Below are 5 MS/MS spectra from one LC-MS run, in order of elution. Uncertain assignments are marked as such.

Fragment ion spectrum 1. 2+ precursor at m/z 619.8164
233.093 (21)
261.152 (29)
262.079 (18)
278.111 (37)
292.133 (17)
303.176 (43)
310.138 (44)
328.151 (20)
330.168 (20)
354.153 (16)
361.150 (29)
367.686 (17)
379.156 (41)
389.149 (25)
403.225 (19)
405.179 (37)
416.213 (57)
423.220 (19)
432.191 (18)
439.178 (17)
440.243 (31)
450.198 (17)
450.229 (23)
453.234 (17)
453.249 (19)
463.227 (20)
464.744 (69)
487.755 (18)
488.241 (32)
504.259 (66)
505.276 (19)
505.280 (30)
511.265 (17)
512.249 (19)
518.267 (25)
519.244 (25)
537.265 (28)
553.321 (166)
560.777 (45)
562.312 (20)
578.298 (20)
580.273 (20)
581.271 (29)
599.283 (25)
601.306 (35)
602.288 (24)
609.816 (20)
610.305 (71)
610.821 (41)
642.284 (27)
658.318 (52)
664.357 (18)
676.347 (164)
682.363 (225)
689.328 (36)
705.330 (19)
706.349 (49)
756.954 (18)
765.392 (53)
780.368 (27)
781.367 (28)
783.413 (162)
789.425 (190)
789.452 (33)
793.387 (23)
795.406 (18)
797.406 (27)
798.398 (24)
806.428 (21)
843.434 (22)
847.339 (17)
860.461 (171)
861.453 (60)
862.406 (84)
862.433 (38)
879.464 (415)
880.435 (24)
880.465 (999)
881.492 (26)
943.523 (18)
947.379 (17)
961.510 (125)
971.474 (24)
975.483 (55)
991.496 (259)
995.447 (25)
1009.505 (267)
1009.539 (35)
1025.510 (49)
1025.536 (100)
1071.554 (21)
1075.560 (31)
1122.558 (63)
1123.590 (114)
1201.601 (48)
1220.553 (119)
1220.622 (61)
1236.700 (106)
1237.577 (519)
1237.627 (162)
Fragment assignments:
789.425: y7
860.461: y8
676.347: y6
961.510: y9
379.156: b3
278.111: b2
488.241: y4-NH3
1075.560: y10
361.150: b3-H2O
261.152: y2
843.434: y8-NH3
505.276: y4
432.191: b4-H2O
450.198: b4
Candidate sequences:
* YNTAINGPFNK - high

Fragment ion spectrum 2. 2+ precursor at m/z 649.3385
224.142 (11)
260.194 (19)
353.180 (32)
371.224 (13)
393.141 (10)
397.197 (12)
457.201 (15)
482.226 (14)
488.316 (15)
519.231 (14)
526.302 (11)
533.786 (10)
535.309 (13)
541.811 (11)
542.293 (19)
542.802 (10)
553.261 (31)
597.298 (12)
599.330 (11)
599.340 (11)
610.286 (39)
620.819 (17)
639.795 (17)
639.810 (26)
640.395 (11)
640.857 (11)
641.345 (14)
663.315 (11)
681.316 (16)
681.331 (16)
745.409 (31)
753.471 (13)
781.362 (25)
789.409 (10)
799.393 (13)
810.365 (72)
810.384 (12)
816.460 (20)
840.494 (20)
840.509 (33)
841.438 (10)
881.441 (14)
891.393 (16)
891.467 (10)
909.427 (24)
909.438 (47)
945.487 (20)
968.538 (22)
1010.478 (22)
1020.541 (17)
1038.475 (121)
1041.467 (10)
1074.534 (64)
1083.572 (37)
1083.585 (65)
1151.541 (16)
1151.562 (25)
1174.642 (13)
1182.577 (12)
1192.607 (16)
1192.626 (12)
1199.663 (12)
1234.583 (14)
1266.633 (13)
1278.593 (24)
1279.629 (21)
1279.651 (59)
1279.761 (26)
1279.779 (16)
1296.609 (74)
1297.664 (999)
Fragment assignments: none
Candidate sequences: unidentified

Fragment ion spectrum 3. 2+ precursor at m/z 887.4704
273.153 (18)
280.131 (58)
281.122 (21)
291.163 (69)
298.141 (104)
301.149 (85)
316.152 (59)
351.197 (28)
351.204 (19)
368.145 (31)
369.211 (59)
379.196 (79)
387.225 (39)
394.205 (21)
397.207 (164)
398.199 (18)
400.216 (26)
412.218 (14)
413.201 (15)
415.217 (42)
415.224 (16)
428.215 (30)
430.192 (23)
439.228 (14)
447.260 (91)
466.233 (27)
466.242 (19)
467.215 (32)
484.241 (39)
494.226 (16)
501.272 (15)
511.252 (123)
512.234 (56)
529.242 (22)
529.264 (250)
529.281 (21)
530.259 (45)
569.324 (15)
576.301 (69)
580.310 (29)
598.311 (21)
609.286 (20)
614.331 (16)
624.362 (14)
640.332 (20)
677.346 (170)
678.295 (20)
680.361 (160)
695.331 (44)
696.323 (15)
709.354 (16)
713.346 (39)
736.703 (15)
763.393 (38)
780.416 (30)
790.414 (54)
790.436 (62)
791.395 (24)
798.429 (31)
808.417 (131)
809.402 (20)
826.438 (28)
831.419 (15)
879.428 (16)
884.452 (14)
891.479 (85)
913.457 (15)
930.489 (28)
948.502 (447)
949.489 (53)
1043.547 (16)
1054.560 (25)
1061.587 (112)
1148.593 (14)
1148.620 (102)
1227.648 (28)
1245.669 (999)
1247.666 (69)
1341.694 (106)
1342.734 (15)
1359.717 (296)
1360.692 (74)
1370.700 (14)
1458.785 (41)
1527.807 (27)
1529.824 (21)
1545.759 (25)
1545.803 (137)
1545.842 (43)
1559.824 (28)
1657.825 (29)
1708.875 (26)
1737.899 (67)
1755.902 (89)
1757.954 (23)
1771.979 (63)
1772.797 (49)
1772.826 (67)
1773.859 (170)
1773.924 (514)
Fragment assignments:
1245.669: y13
1773.924: precursor
948.502: y10
1359.717: y14
529.264: b5
677.346: y7
397.207: b4-H2O
680.361: y14(2+)
1545.803: y16
808.417: b8-H2O
511.252: b5-H2O
1061.587: y11
1341.694: y14-H2O
298.141: b3-H2O
1148.620: y12
447.260: y5
891.479: y9
291.163: y3
576.301: y6
790.436: y8
316.152: b3
512.234: b5-NH3
695.331: b7-H2O
415.217: b4
1458.785: y15
387.225: a4
713.346: b7
826.438: b8
1227.648: y13-H2O
930.489: y10-H2O
1527.807: y16-H2O
609.286: b6-NH3
809.402: b8-NH3
466.242: y10-NH3(2+)
398.199: b4-NH3
273.153: y3-H2O
614.331: y13-H2O(2+)
696.323: b7-NH3
412.218: int NPSI
Candidate sequences:
* Q[Deamidated]VSVNPSIGTLTEGVSGK - high

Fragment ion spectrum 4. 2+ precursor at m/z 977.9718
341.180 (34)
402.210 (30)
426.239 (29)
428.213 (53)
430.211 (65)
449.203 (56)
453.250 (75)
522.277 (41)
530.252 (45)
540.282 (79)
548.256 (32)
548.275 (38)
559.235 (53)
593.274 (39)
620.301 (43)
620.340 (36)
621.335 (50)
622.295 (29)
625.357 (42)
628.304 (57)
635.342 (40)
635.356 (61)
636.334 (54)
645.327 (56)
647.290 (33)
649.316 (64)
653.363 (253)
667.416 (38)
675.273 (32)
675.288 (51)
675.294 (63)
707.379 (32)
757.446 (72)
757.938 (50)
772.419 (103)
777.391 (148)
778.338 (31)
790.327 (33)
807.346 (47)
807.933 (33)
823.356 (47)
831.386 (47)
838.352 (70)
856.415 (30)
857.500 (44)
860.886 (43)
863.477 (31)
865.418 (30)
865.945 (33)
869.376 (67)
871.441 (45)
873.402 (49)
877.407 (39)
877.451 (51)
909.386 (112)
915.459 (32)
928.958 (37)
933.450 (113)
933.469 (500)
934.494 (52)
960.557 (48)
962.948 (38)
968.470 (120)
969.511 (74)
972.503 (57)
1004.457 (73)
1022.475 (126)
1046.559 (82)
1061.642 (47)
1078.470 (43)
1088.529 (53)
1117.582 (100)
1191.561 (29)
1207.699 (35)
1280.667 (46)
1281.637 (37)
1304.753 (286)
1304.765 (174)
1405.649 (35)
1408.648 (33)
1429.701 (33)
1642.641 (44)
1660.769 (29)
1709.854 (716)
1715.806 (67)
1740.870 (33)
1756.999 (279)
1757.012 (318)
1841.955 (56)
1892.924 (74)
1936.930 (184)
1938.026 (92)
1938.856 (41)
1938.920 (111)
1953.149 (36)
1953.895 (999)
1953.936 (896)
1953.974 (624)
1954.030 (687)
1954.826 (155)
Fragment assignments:
1709.854: y15
933.469: y8
1022.475: b9
909.386: b8
1117.582: y10
1046.559: y9
1004.457: b9-H2O
838.352: b7
675.294: b6
1280.667: y11
620.340: y5
915.459: y8-H2O
707.379: y6
Candidate sequences:
* MNPGQFYALPQ[Deamidated]SPQTFK - moderate

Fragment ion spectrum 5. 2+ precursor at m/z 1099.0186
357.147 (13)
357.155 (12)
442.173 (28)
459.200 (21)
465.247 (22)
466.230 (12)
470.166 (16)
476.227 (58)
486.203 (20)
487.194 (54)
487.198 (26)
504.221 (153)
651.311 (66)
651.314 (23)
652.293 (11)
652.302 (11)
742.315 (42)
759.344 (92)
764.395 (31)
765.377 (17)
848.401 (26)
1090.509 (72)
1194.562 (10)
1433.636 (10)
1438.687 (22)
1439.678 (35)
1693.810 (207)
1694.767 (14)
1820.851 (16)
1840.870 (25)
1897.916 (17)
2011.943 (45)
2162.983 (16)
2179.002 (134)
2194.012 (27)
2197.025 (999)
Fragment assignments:
2197.025: precursor
1693.810: y16
504.221: b5
759.344: b8
651.311: y6
476.227: a5
487.194: b5-NH3
2011.943: y19
742.315: b8-NH3
1439.678: y13 iso1
764.395: y7
1840.870: y17
1438.687: y13
465.247: y4
1897.916: y18
357.155: b4
1194.562: y11
1433.636: b14
Candidate sequences:
* NANGFPGTPFSDEVIGEFNGK - very high

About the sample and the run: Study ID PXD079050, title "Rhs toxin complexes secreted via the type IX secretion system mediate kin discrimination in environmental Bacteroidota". This sample is of Chryseobacterium nematophagum origin. The sample: material: culture supernatant (secreted proteins); time: overnight culture; extract: TCA precipitation. The protein sample was treated with trypsin for digestion. The spectra were recorded on timsTOF HT.